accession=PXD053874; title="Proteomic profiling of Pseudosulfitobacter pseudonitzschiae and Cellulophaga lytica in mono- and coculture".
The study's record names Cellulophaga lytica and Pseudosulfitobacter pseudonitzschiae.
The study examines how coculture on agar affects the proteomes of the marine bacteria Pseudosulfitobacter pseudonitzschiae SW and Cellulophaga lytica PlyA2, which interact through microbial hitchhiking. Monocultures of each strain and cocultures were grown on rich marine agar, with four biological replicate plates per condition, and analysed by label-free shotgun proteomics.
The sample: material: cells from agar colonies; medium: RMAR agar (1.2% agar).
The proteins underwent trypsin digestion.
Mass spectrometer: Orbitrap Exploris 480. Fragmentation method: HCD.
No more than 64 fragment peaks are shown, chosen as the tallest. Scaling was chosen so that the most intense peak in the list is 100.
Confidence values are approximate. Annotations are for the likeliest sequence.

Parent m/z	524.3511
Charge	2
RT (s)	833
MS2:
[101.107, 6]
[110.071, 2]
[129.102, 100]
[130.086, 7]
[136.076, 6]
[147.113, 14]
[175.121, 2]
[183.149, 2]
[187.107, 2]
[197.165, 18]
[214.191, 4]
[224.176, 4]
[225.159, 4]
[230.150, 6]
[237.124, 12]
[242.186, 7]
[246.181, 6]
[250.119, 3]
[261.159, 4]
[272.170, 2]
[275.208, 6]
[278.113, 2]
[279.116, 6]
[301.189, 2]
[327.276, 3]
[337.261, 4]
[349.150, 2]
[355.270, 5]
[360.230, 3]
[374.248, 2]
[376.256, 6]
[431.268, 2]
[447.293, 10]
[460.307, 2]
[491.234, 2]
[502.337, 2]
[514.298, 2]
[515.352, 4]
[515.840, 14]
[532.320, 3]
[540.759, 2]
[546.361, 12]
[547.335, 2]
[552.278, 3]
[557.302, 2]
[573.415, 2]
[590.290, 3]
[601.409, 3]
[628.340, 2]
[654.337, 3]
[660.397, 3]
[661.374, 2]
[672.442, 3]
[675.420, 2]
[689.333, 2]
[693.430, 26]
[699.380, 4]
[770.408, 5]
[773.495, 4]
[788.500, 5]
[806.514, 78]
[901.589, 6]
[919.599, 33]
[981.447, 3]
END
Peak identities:
| m/z | ion |
|---|---|
| 147.11 | y1 +K |
| 275.21 | y2 +K |
| 376.26 | y3 +T |
| 447.29 | y4 +A |
| 546.36 | y5 +V |
| 693.43 | y6 +F |
| 806.51 | y7 +L |
| 919.60 | y8 +I |
| 460.31 | y8²⁺ |
| 242.19 | b2 +KI |
| 355.27 | b3 +L |
| 502.34 | b4 +F |
| 601.41 | b5 +V |
| 672.44 | b6 +A |
| 773.50 | b7 +T |
| 901.59 | b8 +K |
| 129.10 | y1-H2O |
| 130.09 | y1-NH3 |
| 675.42 | y6-H2O |
| 788.50 | y7-H2O |
| 224.18 | b2-H2O |
| 225.16 | b2-NH3 |
| 337.26 | b3-H2O |
| 101.11 | a1 |
| 214.19 | a2 |
| 327.28 | a3 |
| 573.42 | a5 |
| 515.84 | precursor-NH3²⁺ |
| 230.15 | internal TK |
| 261.16 | internal LF |
| 301.19 | internal ATK |
| 360.23 | internal LFV |
| 431.27 | internal LFVA |
Ranking:
1. KILFVATKK [0.99]
Molecular formula: C51H90N12O11
Error: +2.3 ppm
Matched intensity: 77%
Bond coverage: 8 of 8
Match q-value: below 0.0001
Protein: Small ribosomal subunit protein uS2 (rpsB, F0RC28)
Measured neutral mass: 1046.688 Da
Stretches of unproven order: none